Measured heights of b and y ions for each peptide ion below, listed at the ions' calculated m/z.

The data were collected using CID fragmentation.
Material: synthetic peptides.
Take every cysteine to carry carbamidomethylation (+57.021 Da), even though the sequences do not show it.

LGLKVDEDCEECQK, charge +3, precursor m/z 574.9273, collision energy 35
275.171 70 y2
282.626 40 y4(2+)
284.197 30 b3
313.697 10 b6(2+)
347.147 50 y5(2+)
378.219 40 b7(2+)
412.292 370 b4
427.163 549 y6(2+)
435.202 749 y3
484.676 310 y7(2+)
511.360 729 b5
515.747 410 b9(2+)
549.197 150 y8(2+)
564.245 999 y4
580.269 30 b10(2+)
606.711 480 y9(2+)
626.387 250 b6
644.790 230 b11(2+)
656.245 170 y10(2+)
693.287 739 y5
720.292 40 y11(2+)
724.805 230 b12(2+)
755.430 250 b7
776.835 20 y12(2+)
788.835 360 b13(2+)
805.345 30 y13(2+)
853.318 260 y6
870.457 320 b8
968.345 100 y7
1030.487 70 b9
1159.530 40 b10

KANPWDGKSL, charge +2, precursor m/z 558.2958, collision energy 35
200.139 89 b2
219.134 161 y2
260.142 36 y5(2+)
299.161 36 b5(2+)
314.182 178 b3
347.229 54 y3
353.182 36 y6(2+)
356.674 54 b6(2+)
385.185 89 b7(2+)
401.708 71 y7(2+)
404.250 357 y4
411.235 89 b4
449.233 125 b8(2+)
458.730 107 y8(2+)
492.749 999 b9(2+)
494.248 250 y9(2+)
519.277 178 y5
597.314 214 b5
705.357 214 y6
712.341 785 b6
769.363 214 b7
802.409 464 y7
897.458 660 b8
916.452 178 y8
984.490 54 b9
987.489 250 y9

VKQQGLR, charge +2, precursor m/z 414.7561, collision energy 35
175.119 100 y1
228.171 160 b2
288.203 60 y2
301.174 120 y5(2+)
345.224 80 y3
356.229 130 b3
365.222 440 y6(2+)
473.283 230 y4
601.342 999 y5
654.393 50 b6
729.437 10 y6

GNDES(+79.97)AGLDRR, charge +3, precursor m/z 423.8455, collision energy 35
166.114 63 y2(2+)
172.072 114 b2
175.119 13 y1
280.169 13 y4(2+)
287.099 38 b3
308.680 89 y5(2+)
331.220 51 y2
344.198 114 y6(2+)
427.698 63 y7(2+)
492.219 164 y8(2+)
549.732 999 y9(2+)

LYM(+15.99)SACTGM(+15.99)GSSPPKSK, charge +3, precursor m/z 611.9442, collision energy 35
277.155 50 b2
424.190 40 b3
496.247 10 y10(2+)
546.771 20 y11(2+)
556.345 40 y5
582.259 20 b5
626.787 80 y12(2+)
643.377 20 y6
662.305 50 y13(2+)
705.821 420 y14(2+)
779.339 999 y15(2+)
787.431 30 y8
860.871 120 y16(2+)

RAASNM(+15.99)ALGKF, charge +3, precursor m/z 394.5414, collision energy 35
147.594 37 y2(2+)
166.086 518 y1
232.647 74 y4(2+)
268.166 37 y5(2+)
294.181 111 y2
324.150 777 b6(2+)
341.683 148 y6(2+)
351.203 703 y3
359.669 333 b7(2+)
386.215 555 b4
416.211 296 b8(2+)
442.221 37 y8(2+)
444.721 74 b9(2+)
464.287 481 y4
477.739 74 y9(2+)
500.258 444 b5
508.769 999 b10(2+)
513.258 74 y10(2+)
535.324 296 y5
647.293 37 b6

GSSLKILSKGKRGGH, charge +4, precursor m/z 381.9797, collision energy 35
145.061 40 b2
156.077 30 y1
213.098 20 y2
270.120 10 y3
276.160 20 y8(3+)
306.172 50 y6(2+)
313.854 30 y9(3+)
345.177 30 b4
350.224 20 b7(2+)
351.549 40 y10(3+)
367.233 10 b11(3+)
370.220 100 y7(2+)
394.247 50 y11(3+)
413.736 200 y8(2+)
426.221 30 y4
431.942 290 y12(3+)
457.787 110 b9(2+)
460.953 999 y13(3+)
470.278 70 y9(2+)
473.272 10 b5
489.963 50 y14(3+)
526.820 100 y10(2+)
586.356 30 b6
590.867 60 y11(2+)
611.337 20 y6

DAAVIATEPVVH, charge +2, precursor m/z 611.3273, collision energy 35
187.071 60 b2
255.145 10 y2
258.108 290 b3
354.214 20 y3
357.177 579 b4
433.243 20 y8(2+)
451.266 599 y4
470.261 450 b5
482.777 70 y9(2+)
518.295 60 y10(2+)
541.298 430 b6
553.814 50 y11(2+)
580.309 430 y5
642.346 270 b7
681.357 589 y6
752.394 879 y7
771.388 350 b8
865.478 999 y8
964.546 80 y9
1066.578 20 b11

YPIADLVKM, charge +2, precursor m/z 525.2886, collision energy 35
150.058 20 y1
261.123 230 b2
278.153 200 y2
303.170 20 y5(2+)
374.207 110 b3
377.222 60 y3
395.231 60 y7(2+)
443.757 999 y8(2+)
445.245 90 b4
450.763 70 b8(2+)
490.306 140 y4
560.271 120 b5
605.333 160 y5
673.356 60 b6
676.370 400 y6
772.424 480 b7
789.454 490 y7
886.507 160 y8
900.519 170 b8

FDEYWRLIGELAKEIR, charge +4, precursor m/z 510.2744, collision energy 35
263.103 80 b2
288.203 50 y2
365.235 30 y6(2+)
392.145 20 b3
417.246 10 y3
433.270 40 y11(3+)
449.198 20 b6(2+)
458.267 30 y8(2+)
495.296 110 y12(3+)
549.651 150 y13(3+)
571.351 30 y10(2+)
584.298 10 b14(3+)
592.665 999 y14(3+)
631.007 759 y15(3+)